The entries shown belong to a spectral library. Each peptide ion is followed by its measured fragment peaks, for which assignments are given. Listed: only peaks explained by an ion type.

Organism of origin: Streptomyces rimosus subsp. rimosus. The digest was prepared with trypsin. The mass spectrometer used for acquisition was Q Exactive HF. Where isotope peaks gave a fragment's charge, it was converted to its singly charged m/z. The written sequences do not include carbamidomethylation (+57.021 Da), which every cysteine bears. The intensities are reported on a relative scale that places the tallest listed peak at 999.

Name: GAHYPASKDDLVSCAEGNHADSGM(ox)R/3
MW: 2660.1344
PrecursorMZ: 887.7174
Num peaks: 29
248.115 219 b3-H2O
266.125 999 b3
273.135 80 int. HY-CO
301.130 142 int. HY
401.194 265 a4
402.209 148 y4-CH4SO
429.189 439 b4
466.209 141 y4
581.234 65 y5
588.273 60 y6-CH4SO
614.281 90 int. PASKDD
652.276 96 y6
725.337 81 y7-CH4SO
789.329 61 y7
896.400 117 y9-CH4SO
960.399 128 y9
1025.450 64 b10-NH3
1042.467 67 b10
1089.455 64 y10
1096.481 111 y11-CH4SO
1108.483 104 y21-NH3^2
1160.486 42 y11
1343.539 207 y13-CH4SO
1407.541 260 y13
2168.966 680 y21-CH4SO
2232.964 838 y21
2332.021 91 y22-CH4SO
2396.029 114 y22
2533.120 53 y23
Chance of being right: 99%

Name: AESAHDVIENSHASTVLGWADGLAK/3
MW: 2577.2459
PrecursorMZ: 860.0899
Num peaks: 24
218.151 370 y2
388.256 642 y4
496.216 314 b5
611.243 402 b6
710.312 450 b7
817.421 999 y8
823.395 390 b8
930.505 818 y9
1029.582 304 y10
1130.630 303 y11
1135.503 388 b11-H2O
1153.517 613 b11
1217.654 937 y12
1262.577 528 a12
1288.694 664 y13
1290.572 582 b12
1361.611 794 b13
1448.641 353 b14
1531.679 645 b15-H2O
1630.743 486 b16-H2O
1648.762 321 b16
1761.841 296 b17
1818.864 438 b18
2083.044 270 y20
Chance of being right: 99%

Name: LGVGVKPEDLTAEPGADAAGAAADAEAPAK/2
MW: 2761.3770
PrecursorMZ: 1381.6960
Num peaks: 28
285.193 23 int. GVK
313.188 47 int. GVGV
315.203 169 y3
327.203 75 b4
386.241 91 y4
398.277 116 a5
426.273 86 b5
554.367 38 b6
586.323 88 y6
772.387 29 y8
843.425 27 y9
895.490 62 b9
971.479 42 y11
1008.573 39 b10
1113.555 95 y13
1180.660 43 b12
1228.585 25 y14
1309.703 219 b13
1453.693 330 y17
1582.736 45 y18
1754.830 52 y20
1867.911 46 y21
2177.061 49 b24
2209.032 268 y24
2337.137 60 y25
2377.147 32 b26
2493.227 26 y27
2762.394 999 prec
Chance of being right: 99%